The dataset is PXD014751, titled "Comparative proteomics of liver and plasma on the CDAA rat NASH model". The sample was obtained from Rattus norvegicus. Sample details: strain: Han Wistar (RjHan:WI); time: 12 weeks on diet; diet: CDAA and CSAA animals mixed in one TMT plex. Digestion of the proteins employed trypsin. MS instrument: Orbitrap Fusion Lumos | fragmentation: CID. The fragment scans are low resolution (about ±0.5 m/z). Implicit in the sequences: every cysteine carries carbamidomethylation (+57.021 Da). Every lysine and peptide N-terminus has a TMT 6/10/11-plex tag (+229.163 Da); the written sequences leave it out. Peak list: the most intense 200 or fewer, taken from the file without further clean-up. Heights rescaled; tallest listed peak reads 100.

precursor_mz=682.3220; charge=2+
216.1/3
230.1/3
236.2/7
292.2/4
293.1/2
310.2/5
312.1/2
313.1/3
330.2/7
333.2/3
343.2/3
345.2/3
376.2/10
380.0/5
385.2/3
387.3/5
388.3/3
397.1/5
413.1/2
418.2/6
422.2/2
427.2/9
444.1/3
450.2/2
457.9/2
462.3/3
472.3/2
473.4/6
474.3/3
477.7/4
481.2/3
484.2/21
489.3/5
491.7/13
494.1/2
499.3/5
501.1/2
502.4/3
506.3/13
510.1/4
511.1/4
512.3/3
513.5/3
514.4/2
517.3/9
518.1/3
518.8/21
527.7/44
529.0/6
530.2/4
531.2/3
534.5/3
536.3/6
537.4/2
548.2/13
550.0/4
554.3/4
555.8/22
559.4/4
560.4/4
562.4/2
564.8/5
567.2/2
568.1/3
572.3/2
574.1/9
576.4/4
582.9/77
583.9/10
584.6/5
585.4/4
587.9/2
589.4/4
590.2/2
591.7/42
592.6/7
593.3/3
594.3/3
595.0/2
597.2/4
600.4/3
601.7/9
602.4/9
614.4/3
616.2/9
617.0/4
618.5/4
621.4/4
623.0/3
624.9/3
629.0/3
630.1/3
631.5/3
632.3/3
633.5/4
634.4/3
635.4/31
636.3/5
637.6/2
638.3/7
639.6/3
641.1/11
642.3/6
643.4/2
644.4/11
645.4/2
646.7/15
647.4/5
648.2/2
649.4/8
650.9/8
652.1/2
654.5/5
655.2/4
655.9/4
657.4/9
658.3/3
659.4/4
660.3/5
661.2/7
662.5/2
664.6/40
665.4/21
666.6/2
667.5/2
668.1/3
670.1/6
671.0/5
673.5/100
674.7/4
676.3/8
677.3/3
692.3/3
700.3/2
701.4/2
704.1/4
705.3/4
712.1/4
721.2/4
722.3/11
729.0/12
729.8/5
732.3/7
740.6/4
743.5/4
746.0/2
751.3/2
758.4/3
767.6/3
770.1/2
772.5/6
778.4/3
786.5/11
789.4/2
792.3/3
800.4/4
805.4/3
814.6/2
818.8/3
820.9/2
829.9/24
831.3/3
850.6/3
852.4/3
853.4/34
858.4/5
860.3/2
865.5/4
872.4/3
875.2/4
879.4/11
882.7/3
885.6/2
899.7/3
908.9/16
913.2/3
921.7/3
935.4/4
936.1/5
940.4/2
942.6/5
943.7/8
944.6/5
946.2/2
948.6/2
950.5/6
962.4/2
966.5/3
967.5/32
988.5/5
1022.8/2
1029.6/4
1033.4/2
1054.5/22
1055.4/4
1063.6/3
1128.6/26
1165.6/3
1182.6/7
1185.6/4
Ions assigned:
| m/z | ion |
|---|---|
| 310.2 | y2 +QY |
| 397.1 | y3 +S |
| 343.2 | b1 +L |
| 506.3 | b2 +Y |
| 635.4 | b3 +E |
| 722.3 | b4 +S |
| 853.4 | b5 +M |
| 967.5 | b6 +N |
| 1054.5 | b7 +S |
| 1182.6 | b8 +Q |
| 673.5 | p-H2O²⁺ |
| 636.3 | b3+i |
| 1055.4 | b7+i |
Leading candidate: LYESMNSQY 99%
Theoretical neutral mass: 1362.6329 Da | Error: -2.5 ppm | Intensity explained: 20% | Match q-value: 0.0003 | Peptide ends: one end was not made by the enzyme